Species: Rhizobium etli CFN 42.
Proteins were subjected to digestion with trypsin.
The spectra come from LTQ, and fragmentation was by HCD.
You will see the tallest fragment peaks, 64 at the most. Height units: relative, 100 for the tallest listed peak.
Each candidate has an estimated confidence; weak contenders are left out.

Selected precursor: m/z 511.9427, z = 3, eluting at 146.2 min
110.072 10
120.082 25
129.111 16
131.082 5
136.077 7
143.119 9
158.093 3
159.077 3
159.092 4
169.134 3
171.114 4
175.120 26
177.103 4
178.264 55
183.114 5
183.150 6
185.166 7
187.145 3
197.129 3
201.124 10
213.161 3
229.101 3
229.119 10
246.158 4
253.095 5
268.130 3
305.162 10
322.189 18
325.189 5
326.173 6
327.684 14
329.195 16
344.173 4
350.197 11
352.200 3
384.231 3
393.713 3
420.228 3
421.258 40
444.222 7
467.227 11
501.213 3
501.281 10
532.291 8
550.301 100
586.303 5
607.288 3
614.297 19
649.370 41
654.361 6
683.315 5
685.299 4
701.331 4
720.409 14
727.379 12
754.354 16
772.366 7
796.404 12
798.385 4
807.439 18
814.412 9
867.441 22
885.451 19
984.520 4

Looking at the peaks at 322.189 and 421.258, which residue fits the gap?
The gap amounts to 99.069; the matching residue is valine (V) at residue mass 99.068.

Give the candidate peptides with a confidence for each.
- LTHDFLSAVEVFR [0.99]

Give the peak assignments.
immonium H (110.072), immonium F (120.082), int. SA-CO (131.082), int. AV-CO (143.119), y1-NH3 (158.093), int. SA (159.077), int. AV (171.114), y1 (175.120), int. LS-H2O (183.114), a2 (187.145), b2-H2O (197.129), int. LS (201.124), int. VE (229.119), int. HD (253.095), y2-NH3 (305.162), y2 (322.189), y5^2+ (325.189), b3 (352.200), y3 (421.258), b4 (467.227), int. THDF (501.213), y4-H2O (532.291), y4 (550.301), a5 (586.303), b5 (614.297), y5 (649.370), y6 (720.409), b6 (727.379), b7-H2O (796.404), y7 (807.439), b7 (814.412), b8-H2O (867.441), b8 (885.451), b9 (984.520)

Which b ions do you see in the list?
b3, b4, b5, b6, b7, b8 and b9.